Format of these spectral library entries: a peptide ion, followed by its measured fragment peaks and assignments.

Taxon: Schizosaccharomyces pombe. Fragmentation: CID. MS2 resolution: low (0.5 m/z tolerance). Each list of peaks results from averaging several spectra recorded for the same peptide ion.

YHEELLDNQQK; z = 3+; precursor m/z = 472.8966
Mz=308.30; intensity=9
Mz=316.70; intensity=13; assignment=y5++
Mz=322.90; intensity=10
Mz=336.50; intensity=15
Mz=356.20; intensity=7
Mz=364.20; intensity=18
Mz=370.20; intensity=11
Mz=373.20; intensity=26; assignment=y6++
Mz=379.30; intensity=50
Mz=379.80; intensity=8
Mz=384.20; intensity=15
Mz=393.20; intensity=99; assignment=b6++
Mz=394.30; intensity=9
Mz=436.90; intensity=12
Mz=441.80; intensity=12; assignment=b7-H2O++
Mz=446.40; intensity=6
Mz=450.80; intensity=48; assignment=b7++
Mz=454.20; intensity=12
Mz=455.20; intensity=17
Mz=461.50; intensity=88
Mz=463.40; intensity=47
Mz=464.50; intensity=14
Mz=466.70; intensity=6
Mz=517.40; intensity=29; assignment=y4
Mz=559.40; intensity=11; assignment=b4
Mz=571.90; intensity=10; assignment=b9++
Mz=614.70; intensity=15
Mz=615.30; intensity=26
Mz=616.30; intensity=7
Mz=627.10; intensity=10
Mz=632.30; intensity=100; assignment=y5
Mz=633.40; intensity=25; assignment=y5 isotope
Mz=636.10; intensity=48; assignment=b10++
Mz=644.20; intensity=5
Mz=672.50; intensity=60; assignment=b5
Mz=673.40; intensity=7; assignment=b5 isotope
Mz=728.40; intensity=6; assignment=y6-NH3
Mz=745.30; intensity=6; assignment=y6
Mz=785.20; intensity=13
Mz=786.70; intensity=7
Confidence: 99%

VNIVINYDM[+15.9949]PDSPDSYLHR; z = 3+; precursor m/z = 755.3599
Mz=327.20; intensity=8; assignment=b3
Mz=426.30; intensity=5; assignment=b4
Mz=487.80; intensity=4; assignment=y8++
Mz=539.40; intensity=4; assignment=b5
Mz=593.80; intensity=7; assignment=y10++
Mz=624.40; intensity=4
Mz=653.40; intensity=4; assignment=b6
Mz=667.50; intensity=11; assignment=y11++
Mz=684.50; intensity=6; assignment=y17+++
Mz=689.40; intensity=5; assignment=b12++
Mz=719.70; intensity=8
Mz=724.80; intensity=14; assignment=y12++
Mz=725.50; intensity=6
Mz=727.20; intensity=4
Mz=729.20; intensity=5
Mz=733.90; intensity=4
Mz=734.70; intensity=4
Mz=736.60; intensity=4
Mz=737.70; intensity=10; assignment=b13++
Mz=741.30; intensity=4
Mz=744.00; intensity=6
Mz=746.00; intensity=10
Mz=746.90; intensity=6
Mz=797.40; intensity=4; assignment=y13-H2O++
Mz=806.50; intensity=13; assignment=y13++
Mz=834.80; intensity=5
Mz=840.40; intensity=7
Mz=863.60; intensity=52; assignment=y14++
Mz=864.60; intensity=4
Mz=872.90; intensity=5
Mz=911.40; intensity=7
Mz=920.10; intensity=100; assignment=y15++
Mz=920.90; intensity=14
Mz=969.60; intensity=81; assignment=y16++
Mz=970.40; intensity=15
Mz=974.40; intensity=4; assignment=y8
Mz=1026.20; intensity=46; assignment=y17++
Mz=1027.10; intensity=16
Mz=1083.30; intensity=5; assignment=y18++
Mz=1248.60; intensity=4
Confidence: 99%

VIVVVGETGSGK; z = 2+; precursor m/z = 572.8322
Mz=213.20; intensity=13; assignment=b2
Mz=216.10; intensity=10
Mz=312.20; intensity=11; assignment=b3
Mz=348.20; intensity=11; assignment=y4
Mz=411.30; intensity=23; assignment=b4
Mz=449.20; intensity=9; assignment=y5
Mz=458.00; intensity=8
Mz=466.90; intensity=14; assignment=y10++
Mz=488.30; intensity=8
Mz=510.30; intensity=45; assignment=b5
Mz=513.40; intensity=10
Mz=520.30; intensity=12
Mz=522.70; intensity=13
Mz=537.30; intensity=16
Mz=538.20; intensity=8
Mz=541.70; intensity=9
Mz=546.00; intensity=26
Mz=551.40; intensity=13
Mz=554.60; intensity=18
Mz=555.40; intensity=23
Mz=556.80; intensity=11
Mz=560.40; intensity=24
Mz=561.20; intensity=12
Mz=563.70; intensity=100; assignment=p-H2O++
Mz=564.50; intensity=17
Mz=635.40; intensity=93; assignment=y7
Mz=671.40; intensity=23
Mz=672.40; intensity=9
Mz=686.60; intensity=9
Mz=696.30; intensity=8
Mz=731.40; intensity=22
Mz=732.40; intensity=10
Mz=734.40; intensity=42; assignment=y8
Mz=797.50; intensity=9; assignment=b8
Mz=816.40; intensity=16; assignment=y9-NH3
Mz=833.50; intensity=33; assignment=y9
Mz=928.50; intensity=9
Mz=929.40; intensity=22
Mz=931.50; intensity=26
Mz=932.50; intensity=56; assignment=y10
Confidence: 99%

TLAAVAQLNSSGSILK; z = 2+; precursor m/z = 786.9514
Mz=438.30; intensity=17; assignment=b5-H2O
Mz=456.40; intensity=17; assignment=b5
Mz=460.40; intensity=25; assignment=y4
Mz=509.30; intensity=20; assignment=b6-H2O
Mz=517.40; intensity=26; assignment=y5
Mz=551.50; intensity=19
Mz=604.40; intensity=29; assignment=y6
Mz=655.30; intensity=20; assignment=b7
Mz=680.00; intensity=16; assignment=y14++
Mz=691.40; intensity=34; assignment=y7
Mz=750.40; intensity=39; assignment=b8-H2O
Mz=751.40; intensity=38
Mz=752.30; intensity=15
Mz=755.30; intensity=17
Mz=759.50; intensity=21
Mz=760.30; intensity=19
Mz=764.90; intensity=26
Mz=767.70; intensity=16
Mz=768.40; intensity=100; assignment=b8
Mz=769.40; intensity=65
Mz=772.80; intensity=16
Mz=774.60; intensity=25
Mz=777.40; intensity=46
Mz=778.20; intensity=54; assignment=p-H2O++
Mz=805.50; intensity=86; assignment=y8
Mz=806.40; intensity=20; assignment=y8 isotope
Mz=882.40; intensity=19; assignment=b9
Mz=918.40; intensity=54; assignment=y9
Mz=919.50; intensity=15; assignment=y9 isotope
Mz=969.60; intensity=19; assignment=b10
Mz=1020.40; intensity=21
Mz=1046.50; intensity=51; assignment=y10
Mz=1056.50; intensity=19; assignment=b11
Mz=1113.40; intensity=18; assignment=b12
Mz=1117.50; intensity=97; assignment=y11
Mz=1118.60; intensity=25; assignment=y11 isotope
Mz=1216.70; intensity=18; assignment=y12
Mz=1295.60; intensity=21; assignment=b14-H2O
Mz=1313.60; intensity=29; assignment=b14
Mz=1426.70; intensity=37; assignment=b15
Confidence: 99%

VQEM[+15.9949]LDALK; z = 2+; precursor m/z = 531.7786
Mz=211.20; intensity=9; assignment=b2-NH3
Mz=228.20; intensity=12; assignment=b2
Mz=331.30; intensity=10; assignment=y3
Mz=423.20; intensity=6
Mz=444.60; intensity=6
Mz=446.20; intensity=9; assignment=y4
Mz=465.70; intensity=6
Mz=473.30; intensity=16; assignment=y8-H2O++
Mz=482.40; intensity=30; assignment=y8++
Mz=487.30; intensity=18; assignment=b4-NH3
Mz=491.00; intensity=7
Mz=500.00; intensity=20
Mz=500.80; intensity=18
Mz=502.20; intensity=10
Mz=504.20; intensity=6; assignment=b4
Mz=504.90; intensity=13
Mz=508.90; intensity=15
Mz=513.20; intensity=70
Mz=514.20; intensity=82
Mz=516.10; intensity=8
Mz=517.30; intensity=7
Mz=519.20; intensity=8
Mz=519.60; intensity=13
Mz=521.40; intensity=53
Mz=522.80; intensity=51; assignment=p-H2O++
Mz=523.50; intensity=23
Mz=604.30; intensity=6
Mz=608.10; intensity=7
Mz=608.80; intensity=8
Mz=618.20; intensity=6
Mz=660.00; intensity=7
Mz=682.90; intensity=9
Mz=685.20; intensity=8
Mz=706.30; intensity=11; assignment=y6
Mz=732.40; intensity=7; assignment=b6
Mz=771.40; intensity=7
Mz=817.60; intensity=8; assignment=y7-H2O
Mz=835.40; intensity=100; assignment=y7
Mz=836.40; intensity=22; assignment=y7 isotope
Mz=916.50; intensity=8; assignment=b8
Confidence: 99%

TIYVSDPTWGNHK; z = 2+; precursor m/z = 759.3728
Mz=235.20; intensity=5
Mz=263.10; intensity=5
Mz=333.20; intensity=5
Mz=378.30; intensity=19; assignment=b3
Mz=420.30; intensity=5; assignment=y7++
Mz=437.30; intensity=6; assignment=y4-H2O
Mz=447.20; intensity=4
Mz=455.30; intensity=3; assignment=y4
Mz=465.30; intensity=9
Mz=477.20; intensity=7; assignment=b4
Mz=521.30; intensity=6; assignment=y9++
Mz=562.20; intensity=5
Mz=570.70; intensity=6; assignment=y10++
Mz=571.30; intensity=3
Mz=641.40; intensity=6; assignment=y5
Mz=643.70; intensity=10
Mz=652.50; intensity=54; assignment=y11++
Mz=661.20; intensity=9; assignment=b6-H2O
Mz=679.40; intensity=10; assignment=b6
Mz=706.40; intensity=4
Mz=709.60; intensity=5
Mz=711.30; intensity=3
Mz=714.60; intensity=4
Mz=727.30; intensity=8
Mz=735.00; intensity=4
Mz=821.40; intensity=9; assignment=y7-H2O
Mz=822.30; intensity=11; assignment=y7-NH3
Mz=839.40; intensity=100; assignment=y7
Mz=840.40; intensity=32; assignment=y7 isotope
Mz=954.40; intensity=11; assignment=y8
Mz=955.40; intensity=5; assignment=y8 isotope
Mz=1023.40; intensity=4; assignment=y9-H2O
Mz=1024.50; intensity=9; assignment=y9-NH3
Mz=1041.50; intensity=55; assignment=y9
Mz=1042.40; intensity=21; assignment=y9 isotope
Mz=1140.50; intensity=12; assignment=y10
Mz=1286.30; intensity=4
Mz=1303.60; intensity=11; assignment=y11
Mz=1304.70; intensity=7; assignment=y11 isotope
Mz=1371.80; intensity=4; assignment=b12
Confidence: 99%